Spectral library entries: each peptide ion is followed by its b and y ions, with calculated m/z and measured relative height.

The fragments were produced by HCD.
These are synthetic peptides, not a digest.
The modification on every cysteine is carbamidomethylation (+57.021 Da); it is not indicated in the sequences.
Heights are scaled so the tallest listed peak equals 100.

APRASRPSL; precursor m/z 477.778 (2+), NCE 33
132.102|49(y1) 219.134|36(y2)
316.187|48(y3) 320.188|100(b6^2+)
393.733|34(y7^2+) 412.230|52(b8^2+)
442.259|46(y8^2+) 483.267|21(b5)
559.320|47(y5) 630.357|81(y6)

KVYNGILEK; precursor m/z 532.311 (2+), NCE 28
147.113|28(y1) 228.171|9(b2)
276.155|13(y2) 389.239|14(y3)
559.345|8(y5) 562.298|4(b5)
673.388|13(y6) 675.382|10(b6)
788.466|11(b7) 836.451|100(y7)
917.509|16(b8) 935.520|58(y8)

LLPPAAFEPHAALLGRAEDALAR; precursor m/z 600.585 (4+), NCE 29
175.119|6(y1) 227.175|23(b2)
430.277|6(y4) 479.757|4(y9^2+)
488.607|4(y14^3+) 520.958|47(y15^3+)
536.299|7(y10^2+) 592.841|11(y11^2+)
608.330|3(b12^2+) 612.995|5(y17^3+)
628.359|22(y12^2+) 636.674|5(y18^3+)
660.353|21(y19^3+) 663.878|45(y13^2+)
664.872|4(b13^2+) 692.704|58(y20^3+)
725.055|100(y21^3+) 732.408|7(y14^2+)
745.384|8(y7) 780.934|26(y15^2+)
845.455|9(y16^2+) 901.485|5(y8)
918.989|8(y17^2+) 954.508|12(y18^2+)
958.506|4(y9) 990.026|9(y19^2+)
1038.553|5(y20^2+)

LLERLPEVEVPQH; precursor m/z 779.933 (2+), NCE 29
156.077|72(y1) 227.175|1(b2)
284.135|4(y2) 356.218|1(b3)
381.188|100(y3) 426.253|1(b7^2+)
475.787|2(b8^2+) 480.257|10(y4)
512.319|4(b4) 540.308|7(b9^2+)
589.843|2(b10^2+) 602.328|2(y10^2+)
609.299|3(y5) 625.403|5(b5)
638.369|1(b11^2+) 666.849|1(y11^2+)
702.398|1(b12^2+) 708.367|2(y6)
722.456|1(b6) 723.391|1(y12^2+)
851.499|7(b7) 934.463|3(y8)
950.567|6(b8) 1047.547|1(y9)
1079.609|50(b9) 1178.678|68(b10)
1275.731|1(b11) 1332.691|1(y11)
1403.789|23(b12)

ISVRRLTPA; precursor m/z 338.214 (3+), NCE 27
187.108|8(y2) 201.123|1(b2)
288.155|1(y3) 306.701|1(b5^2+)
357.224|4(y6^2+) 363.243|1(b6^2+)
406.759|6(y7^2+) 413.767|22(b7^2+)
450.275|100(y8^2+) 557.341|1(y5)
612.394|1(b5)